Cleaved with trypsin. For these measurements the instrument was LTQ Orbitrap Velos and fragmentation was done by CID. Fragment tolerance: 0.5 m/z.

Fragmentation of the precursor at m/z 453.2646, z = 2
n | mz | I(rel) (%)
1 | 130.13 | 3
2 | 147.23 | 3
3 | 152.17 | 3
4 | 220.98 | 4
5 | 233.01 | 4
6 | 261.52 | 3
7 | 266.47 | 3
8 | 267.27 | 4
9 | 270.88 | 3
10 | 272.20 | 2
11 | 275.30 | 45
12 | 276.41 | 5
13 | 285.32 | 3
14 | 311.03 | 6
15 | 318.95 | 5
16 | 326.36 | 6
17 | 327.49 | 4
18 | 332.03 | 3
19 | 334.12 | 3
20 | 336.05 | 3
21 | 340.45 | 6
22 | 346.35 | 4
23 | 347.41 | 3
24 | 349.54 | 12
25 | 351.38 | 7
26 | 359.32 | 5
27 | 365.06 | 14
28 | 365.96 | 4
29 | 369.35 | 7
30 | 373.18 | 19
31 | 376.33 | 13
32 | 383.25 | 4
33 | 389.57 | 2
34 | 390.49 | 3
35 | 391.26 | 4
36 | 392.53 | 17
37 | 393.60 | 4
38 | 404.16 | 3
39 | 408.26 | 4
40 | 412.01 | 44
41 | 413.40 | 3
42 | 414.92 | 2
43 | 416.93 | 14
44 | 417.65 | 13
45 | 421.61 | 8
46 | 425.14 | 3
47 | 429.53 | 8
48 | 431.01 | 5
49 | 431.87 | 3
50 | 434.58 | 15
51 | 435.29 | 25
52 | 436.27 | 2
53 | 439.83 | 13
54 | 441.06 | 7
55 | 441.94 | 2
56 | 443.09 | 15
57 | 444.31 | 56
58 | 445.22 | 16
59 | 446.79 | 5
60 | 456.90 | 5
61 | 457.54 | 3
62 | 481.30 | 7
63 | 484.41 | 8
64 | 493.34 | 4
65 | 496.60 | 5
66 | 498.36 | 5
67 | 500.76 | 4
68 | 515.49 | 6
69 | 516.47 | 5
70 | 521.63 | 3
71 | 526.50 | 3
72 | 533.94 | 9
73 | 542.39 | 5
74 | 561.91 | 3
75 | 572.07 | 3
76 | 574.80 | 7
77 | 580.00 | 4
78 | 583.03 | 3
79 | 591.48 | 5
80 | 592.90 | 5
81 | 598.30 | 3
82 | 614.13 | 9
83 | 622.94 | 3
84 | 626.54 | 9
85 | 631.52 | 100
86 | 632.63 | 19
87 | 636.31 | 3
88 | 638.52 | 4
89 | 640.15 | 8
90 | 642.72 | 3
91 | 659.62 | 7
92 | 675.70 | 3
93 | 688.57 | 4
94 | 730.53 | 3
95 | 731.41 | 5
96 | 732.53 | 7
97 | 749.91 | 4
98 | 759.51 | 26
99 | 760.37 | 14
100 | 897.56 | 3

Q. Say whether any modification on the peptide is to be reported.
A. No, nothing to report.

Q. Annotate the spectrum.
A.
147.23  y1 +K
275.30  y3 +GA
369.35  b3 +RIV
631.52  b5 +FD
688.57  b6 +G
759.51  b7 +A
373.18  y4-17
351.38  b3-18
444.31  prec-18^2+
632.63  b5 isotope
760.37  b7 isotope

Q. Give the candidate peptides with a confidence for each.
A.
1. RIVFDGAK, 0.99

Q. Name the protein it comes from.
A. Patulin synthase like protein (HYQ45_008904, A0A8I2ZLD1), residues 287 to 294; the same sequence is also encoded elsewhere (other genes: 2).